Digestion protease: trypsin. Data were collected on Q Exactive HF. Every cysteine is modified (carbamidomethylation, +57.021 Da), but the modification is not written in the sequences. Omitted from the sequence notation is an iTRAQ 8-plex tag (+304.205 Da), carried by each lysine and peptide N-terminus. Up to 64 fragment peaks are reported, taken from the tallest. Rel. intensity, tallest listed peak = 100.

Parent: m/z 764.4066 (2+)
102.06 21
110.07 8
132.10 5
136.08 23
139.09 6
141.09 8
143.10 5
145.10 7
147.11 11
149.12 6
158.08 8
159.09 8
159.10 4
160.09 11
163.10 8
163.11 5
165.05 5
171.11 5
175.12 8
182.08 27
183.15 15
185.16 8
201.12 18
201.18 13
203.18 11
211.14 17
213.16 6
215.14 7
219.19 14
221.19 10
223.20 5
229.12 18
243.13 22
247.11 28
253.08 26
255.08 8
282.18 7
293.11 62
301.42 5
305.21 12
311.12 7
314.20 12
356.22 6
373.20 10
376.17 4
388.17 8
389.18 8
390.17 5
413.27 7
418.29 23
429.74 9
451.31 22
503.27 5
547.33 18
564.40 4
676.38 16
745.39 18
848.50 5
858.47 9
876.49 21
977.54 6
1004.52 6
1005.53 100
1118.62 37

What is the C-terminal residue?
That is tyrosine (Y).

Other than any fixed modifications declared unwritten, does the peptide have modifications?
None.

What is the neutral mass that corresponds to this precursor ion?
Multiplying (m/z − 1.00728) by 2 gives a neutral mass of 1526.799 Da.

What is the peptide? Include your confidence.
LEESLELVEY
Confidence: 99%

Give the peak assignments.
immonium E 102.06, immonium Y 136.08, y1 182.08, internal LV-CO 185.16, internal LV 213.16, internal LE-CO 215.14, internal VE 229.12, internal LE 243.13, y2-H2O 293.11, y2 311.12, internal LEL 356.22, b1 418.29, b2 547.33, b3 676.38, b4-H2O 745.39, a5 848.50, b5-H2O 858.47, b5 876.49, a6 977.54, b6 1005.53, b7 1118.62